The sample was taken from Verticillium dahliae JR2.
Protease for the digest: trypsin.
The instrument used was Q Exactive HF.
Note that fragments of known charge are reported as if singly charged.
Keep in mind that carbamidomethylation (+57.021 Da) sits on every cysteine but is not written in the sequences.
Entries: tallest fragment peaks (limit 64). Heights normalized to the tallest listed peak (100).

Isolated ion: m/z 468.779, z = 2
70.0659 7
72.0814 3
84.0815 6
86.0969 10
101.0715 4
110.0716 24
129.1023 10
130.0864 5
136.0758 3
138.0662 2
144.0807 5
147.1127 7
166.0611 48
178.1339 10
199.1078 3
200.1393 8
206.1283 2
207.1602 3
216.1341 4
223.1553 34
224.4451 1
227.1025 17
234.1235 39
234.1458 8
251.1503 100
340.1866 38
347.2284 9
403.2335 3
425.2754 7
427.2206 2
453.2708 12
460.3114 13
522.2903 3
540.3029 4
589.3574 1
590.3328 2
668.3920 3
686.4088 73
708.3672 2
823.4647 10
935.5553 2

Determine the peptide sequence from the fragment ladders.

The 2+ precursor ion, m/z 468.779, has neutral mass 935.543 Da.

y ions: C-terminus first, starting mass water plus a proton (19.018):
y1 147.1127: +128.0949 = K
y2 234.1458: +87.0331 = S
y3 347.2284: +113.0826 = L/I
y4 460.3114: +113.0830 = L/I
y5 589.3574: +129.0460 = E
y6 686.4088: +97.0514 = P
y7 823.4647: +137.0559 = H
From the last y ion up to MH+: 113.09 = L/I

In the b series, reading runs from the N-terminus and begins at a proton (1.007):
b2 251.1503: +250.1430 = a gap that could be H + L/I
b 590.3328: +339.1825 = a stretch of undetermined residues
From the final b ion to the full peptide (MH+, water subtracted): 328.21 = a stretch of undetermined residues

Answer: the peptide is LHPELLSK, with calculated mass 935.544 Da. The steps do not tell L from I, so the letters chosen there are not shown by the ladders.

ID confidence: very strong, 99%
Explained peaks:
| m/z | ion |
|---|---|
| 70.07 | imm. P |
| 84.08 | imm. K-NH3 |
| 86.10 | imm. L/I |
| 110.07 | imm. H |
| 129.10 | y1-H2O |
| 130.09 | y1-NH3 |
| 147.11 | y1 |
| 199.11 | int PE-CO |
| 216.13 | y2-H2O |
| 223.16 | a2 |
| 227.10 | int PE |
| 234.15 | y2 |
| 251.15 | b2 |
| 340.19 | int PEL |
| 347.23 | y3 |
| 403.23 | y7-H2O 2+ |
| 453.27 | int PELL |
| 460.31 | y4 |
| 540.30 | int PELLS |
| 589.36 | y5 |
| 590.33 | b5 |
| 668.39 | y6-H2O |
| 686.41 | y6 |
| 823.46 | y7 |